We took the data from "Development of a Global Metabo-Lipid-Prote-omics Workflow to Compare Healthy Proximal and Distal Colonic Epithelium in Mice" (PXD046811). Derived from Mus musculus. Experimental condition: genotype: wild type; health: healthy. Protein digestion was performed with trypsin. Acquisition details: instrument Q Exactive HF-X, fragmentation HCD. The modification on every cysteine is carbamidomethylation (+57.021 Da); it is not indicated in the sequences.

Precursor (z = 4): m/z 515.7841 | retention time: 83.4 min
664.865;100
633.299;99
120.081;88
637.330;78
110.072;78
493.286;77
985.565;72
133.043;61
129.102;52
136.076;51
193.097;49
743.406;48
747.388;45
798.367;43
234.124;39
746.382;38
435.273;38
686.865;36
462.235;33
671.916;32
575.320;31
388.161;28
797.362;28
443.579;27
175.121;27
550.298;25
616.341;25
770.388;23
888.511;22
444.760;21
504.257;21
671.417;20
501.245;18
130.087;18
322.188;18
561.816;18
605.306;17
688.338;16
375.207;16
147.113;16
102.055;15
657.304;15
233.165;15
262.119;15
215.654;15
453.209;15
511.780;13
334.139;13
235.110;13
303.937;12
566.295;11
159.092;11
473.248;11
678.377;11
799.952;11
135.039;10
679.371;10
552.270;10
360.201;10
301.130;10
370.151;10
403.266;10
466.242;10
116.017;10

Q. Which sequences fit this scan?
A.
#1 KADFILSYHPPIFRPMK (0.99)

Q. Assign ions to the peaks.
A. 147.113 (y1) | 375.207 (y3) | 678.377 (y5) | 888.511 (y7) | 444.760 (y7(2+)) | 985.565 (y8) | 493.286 (y8(2+)) | 561.816 (y9(2+)) | 686.865 (y11(2+)) | 743.406 (y12(2+)) | 799.952 (y13(2+)) | 462.235 (b4) | 575.320 (b5) | 129.102 (y1-H2O) | 130.087 (y1-NH3) | 334.139 (int(ADF)) | 370.151 (int(SYH-H2O)) | 388.161 (int(SYH)) | 501.245 (int(LSYH)) | 110.072 (immonium H) | 120.081 (immonium F) | 136.076 (immonium Y)
Apparently also in the isolation window: ARFEELCSDLFR, charge 3, m/z 514.92; its peaks: 175.121 (y1) | 322.188 (y2) | 435.273 (y3) | 504.257 (b4) | 550.298 (y4) | 633.299 (b5) | 637.330 (y5) | 746.382 (b6) | 797.362 (y6)